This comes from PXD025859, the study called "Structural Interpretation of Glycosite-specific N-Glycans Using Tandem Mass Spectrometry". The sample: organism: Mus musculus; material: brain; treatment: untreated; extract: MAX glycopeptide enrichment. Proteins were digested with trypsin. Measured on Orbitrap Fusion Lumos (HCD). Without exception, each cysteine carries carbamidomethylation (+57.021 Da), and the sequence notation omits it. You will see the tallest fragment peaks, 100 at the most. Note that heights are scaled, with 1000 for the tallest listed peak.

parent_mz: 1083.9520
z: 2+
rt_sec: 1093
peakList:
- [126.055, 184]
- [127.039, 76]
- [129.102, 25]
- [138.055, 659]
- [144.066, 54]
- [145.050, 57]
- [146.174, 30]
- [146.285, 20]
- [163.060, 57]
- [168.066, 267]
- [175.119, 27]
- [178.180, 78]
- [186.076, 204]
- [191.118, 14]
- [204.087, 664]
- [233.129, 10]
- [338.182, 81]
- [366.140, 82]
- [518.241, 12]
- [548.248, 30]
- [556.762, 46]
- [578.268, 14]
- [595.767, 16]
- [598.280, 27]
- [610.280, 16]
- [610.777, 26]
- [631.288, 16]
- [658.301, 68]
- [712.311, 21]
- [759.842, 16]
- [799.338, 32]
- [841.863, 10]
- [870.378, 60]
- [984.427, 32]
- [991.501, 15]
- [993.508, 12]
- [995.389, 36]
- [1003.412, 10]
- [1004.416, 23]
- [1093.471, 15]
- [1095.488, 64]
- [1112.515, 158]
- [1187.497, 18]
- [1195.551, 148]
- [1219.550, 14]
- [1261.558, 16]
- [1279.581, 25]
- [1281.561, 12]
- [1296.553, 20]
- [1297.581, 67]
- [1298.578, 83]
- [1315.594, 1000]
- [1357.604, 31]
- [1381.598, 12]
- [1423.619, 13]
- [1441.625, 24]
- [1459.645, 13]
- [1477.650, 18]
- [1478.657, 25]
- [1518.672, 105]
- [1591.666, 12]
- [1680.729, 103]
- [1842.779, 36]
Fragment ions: 175.119 -> y1+ +R, 338.182 -> y2+ +Y, 712.311 -> y5+ +NME, 799.338 -> y6+ +S, 870.378 -> y7+ +A, 984.427 -> y8+ +N, 138.055 -> oxonium HexNAc fragment, 144.066 -> oxonium HexNAc fragment, 168.066 -> oxonium HexNAc-2H2O, 186.076 -> oxonium HexNAc-H2O, 204.087 -> oxonium HexNAc, 366.140 -> oxonium HexHexNAc, 556.762 -> Y0++, 658.301 -> Y1++, 759.842 -> Y2++, 1112.515 -> Y0+, 1315.594 -> Y1+, 1518.672 -> Y2+, 1680.729 -> Y3+, 1842.779 -> Y4+
Candidate peptides:
  KN(HexNAc2Hex4)ASNMEYR - 90%
PTMs: an N-glycan of composition HexNAc2Hex4 on N2; Theoretical neutral mass: 2165.8781 Da; Matched intensity: 72%; Precursor neutral mass: 2165.889 Da; Stretches of unproven order: N5-E7